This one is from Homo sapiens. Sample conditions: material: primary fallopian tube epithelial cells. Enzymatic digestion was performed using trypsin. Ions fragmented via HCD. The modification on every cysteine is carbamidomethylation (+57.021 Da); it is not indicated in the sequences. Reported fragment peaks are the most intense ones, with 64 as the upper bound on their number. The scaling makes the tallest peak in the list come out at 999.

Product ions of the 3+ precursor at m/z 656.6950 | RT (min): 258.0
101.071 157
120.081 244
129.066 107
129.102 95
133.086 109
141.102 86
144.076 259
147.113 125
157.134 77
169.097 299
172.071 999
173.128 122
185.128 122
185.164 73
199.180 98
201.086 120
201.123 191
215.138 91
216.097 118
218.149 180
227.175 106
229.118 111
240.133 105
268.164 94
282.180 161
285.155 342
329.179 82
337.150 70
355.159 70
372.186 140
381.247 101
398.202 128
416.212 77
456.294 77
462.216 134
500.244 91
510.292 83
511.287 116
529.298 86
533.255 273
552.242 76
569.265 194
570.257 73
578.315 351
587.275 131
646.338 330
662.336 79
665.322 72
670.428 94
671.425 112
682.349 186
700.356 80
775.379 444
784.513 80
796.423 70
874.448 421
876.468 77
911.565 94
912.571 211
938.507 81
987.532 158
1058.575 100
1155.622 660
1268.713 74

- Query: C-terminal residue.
  Residue: lysine (K).

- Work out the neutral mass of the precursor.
  1967.063 Da. Working: subtract the proton mass 1.00728 from the m/z, then multiply by 3.

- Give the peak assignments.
  Imm-Q at 101.071, y1-H2O at 129.102, int(PA-CO) at 141.102, a1 at 144.076, y1 at 147.113, int(AI-CO) at 157.134, int(PA) at 169.097, b1 at 172.071, int(AI) at 185.128, int(LL-CO) at 199.180, int(AE) at 201.086, y2-NH3 at 201.123, int(SQ) at 216.097, y2 at 218.149, int(LL) at 227.175, int(VE) at 229.118, int(LPA) at 282.180, b2 at 285.155, int(LSQ) at 329.179, b3-NH3 at 355.159, b3 at 372.186, int(PAIV) at 381.247, int(LSQS) at 416.212, y4 at 462.216, b4 at 500.244, int(PAIVE) at 510.292, y5 at 533.255, b5-H2O at 569.265, y11++ at 578.315, b5 at 587.275, y6 at 646.338, b6-H2O at 682.349, b6 at 700.356, y7 at 775.379, b7-NH3 at 796.423, y8 at 874.448, y9 at 987.532, y10 at 1058.575, y11 at 1155.622, y12 at 1268.713

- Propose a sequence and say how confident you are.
  (carb)-QLSQSLLPAIVELAEDAK (99%)

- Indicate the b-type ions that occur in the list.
  b1, b2, b3, b4, b5 and b6.

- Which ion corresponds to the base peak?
  The identity of the m/z 172.071 peak is b1: the first residue (Q), charge 1+.

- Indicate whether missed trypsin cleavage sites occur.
  No missed sites.

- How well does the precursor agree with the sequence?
  The calculated m/z is 656.6931, so the error is +2.9 ppm.